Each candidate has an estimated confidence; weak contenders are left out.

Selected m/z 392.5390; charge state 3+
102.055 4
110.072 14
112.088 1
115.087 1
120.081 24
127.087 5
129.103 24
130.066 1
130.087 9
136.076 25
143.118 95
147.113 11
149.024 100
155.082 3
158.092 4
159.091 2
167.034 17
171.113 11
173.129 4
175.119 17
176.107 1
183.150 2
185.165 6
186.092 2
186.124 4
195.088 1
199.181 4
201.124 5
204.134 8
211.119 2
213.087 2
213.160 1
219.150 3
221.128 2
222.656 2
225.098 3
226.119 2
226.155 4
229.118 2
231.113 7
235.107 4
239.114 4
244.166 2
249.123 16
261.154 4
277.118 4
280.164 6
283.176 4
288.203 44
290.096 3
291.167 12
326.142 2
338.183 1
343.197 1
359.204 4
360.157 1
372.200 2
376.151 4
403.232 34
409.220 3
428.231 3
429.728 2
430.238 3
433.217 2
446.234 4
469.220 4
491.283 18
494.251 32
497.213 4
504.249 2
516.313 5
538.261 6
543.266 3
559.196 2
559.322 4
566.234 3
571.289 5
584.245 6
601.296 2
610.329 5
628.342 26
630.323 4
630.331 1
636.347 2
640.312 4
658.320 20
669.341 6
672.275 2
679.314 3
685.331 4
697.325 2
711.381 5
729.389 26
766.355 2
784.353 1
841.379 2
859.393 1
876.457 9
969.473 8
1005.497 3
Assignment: GIEFTHSLSGK
Match probability: 99%
Modifications: none
Calculated monoisotopic mass: 1174.5982 Da
Backbone bonds with an ion: 8 of 10
Order taken from the database: G1-I2, S7-L8
Explained peaks:
102.055 imm(E)
110.072 imm(H)
120.081 imm(F)
129.103 y1-H2O
130.087 y1-NH3
143.118 a2
147.113 y1
171.113 b2
186.124 y2-H2O
204.134 y2
291.167 y3
338.183 int HSL
429.728 y8-H2O²⁺
491.283 y5
494.251 y9-H2O²⁺
610.329 y6-H2O
628.342 y6
685.331 b6
711.381 y7-H2O
729.389 y7
876.457 y8
1005.497 y9

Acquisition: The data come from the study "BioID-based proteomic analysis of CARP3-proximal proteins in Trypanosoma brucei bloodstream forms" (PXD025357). Sampled organism(s): Trypanosoma brucei. Sample details: material: cells; time: bloodstream form. The sample was digested using trypsin. Data were collected on Q Exactive. Note that fragments of known charge are reported as if singly charged.